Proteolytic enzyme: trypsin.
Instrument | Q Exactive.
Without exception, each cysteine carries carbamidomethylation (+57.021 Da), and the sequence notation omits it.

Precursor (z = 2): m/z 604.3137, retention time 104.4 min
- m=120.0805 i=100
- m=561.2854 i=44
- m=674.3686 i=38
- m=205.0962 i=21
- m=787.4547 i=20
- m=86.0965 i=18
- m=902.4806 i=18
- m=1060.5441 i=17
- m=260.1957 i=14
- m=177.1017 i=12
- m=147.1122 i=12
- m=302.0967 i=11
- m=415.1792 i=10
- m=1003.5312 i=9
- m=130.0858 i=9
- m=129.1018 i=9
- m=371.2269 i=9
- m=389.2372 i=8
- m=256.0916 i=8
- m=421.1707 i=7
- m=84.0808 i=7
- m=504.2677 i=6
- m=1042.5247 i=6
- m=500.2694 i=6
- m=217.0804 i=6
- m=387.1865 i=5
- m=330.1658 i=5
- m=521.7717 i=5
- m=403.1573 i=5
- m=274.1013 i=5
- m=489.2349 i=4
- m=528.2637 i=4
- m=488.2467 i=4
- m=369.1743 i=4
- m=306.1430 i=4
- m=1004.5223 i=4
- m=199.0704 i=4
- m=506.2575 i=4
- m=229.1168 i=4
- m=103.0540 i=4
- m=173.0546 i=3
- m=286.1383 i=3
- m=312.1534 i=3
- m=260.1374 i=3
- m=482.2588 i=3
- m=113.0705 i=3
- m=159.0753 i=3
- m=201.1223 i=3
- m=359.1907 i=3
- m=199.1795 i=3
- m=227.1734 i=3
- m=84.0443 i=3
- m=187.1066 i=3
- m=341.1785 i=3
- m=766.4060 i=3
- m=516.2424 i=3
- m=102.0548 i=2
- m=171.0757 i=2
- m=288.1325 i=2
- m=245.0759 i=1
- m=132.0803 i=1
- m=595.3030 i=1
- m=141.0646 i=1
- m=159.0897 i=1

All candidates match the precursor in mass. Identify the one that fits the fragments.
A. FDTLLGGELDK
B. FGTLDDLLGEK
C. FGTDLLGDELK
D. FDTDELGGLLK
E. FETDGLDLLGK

Answer: C (FGTDLLGDELK).

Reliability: 0.99
Fragment annotation: y1 (147.11) | y2 (260.20) | y3 (389.24) | y4 (504.27) | y5 (561.29) | y6 (674.37) | y7 (787.45) | y8 (902.48) | y9 (1003.53) | y10 (1060.54) | b2 (205.10) | b3 (306.14) | b4 (421.17) | y1-H2O (129.10) | y1-NH3 (130.09) | y3-H2O (371.23) | y10-H2O++ (521.77) | b3-H2O (288.13) | b4-H2O (403.16) | b5-H2O (516.24) | a2 (177.10) | prec-H2O++ (595.30) | int(GT-H2O) (141.06) | int(GT) (159.08) | int(GD) (173.05) | int(TD-H2O) (199.07) | int(LL-CO) (199.18) | int(DL-CO) (201.12) | int(TD) (217.08) | int(LL) (227.17) | int(DL) (229.12) | int(DE) (245.08) | int(GTD-H2O) (256.09) | int(GTD) (274.10) | int(LGD) (286.14) | int(GDE) (302.10) | int(TDL-H2O) (312.15) | int(TDL) (330.17) | int(GTDL) (387.19) | int(LGDE) (415.18) | Imm-E-H2O (84.04) | Imm-K-NH3 (84.08) | Imm-L/I (86.10) | Imm-E (102.05) | Imm-F (120.08)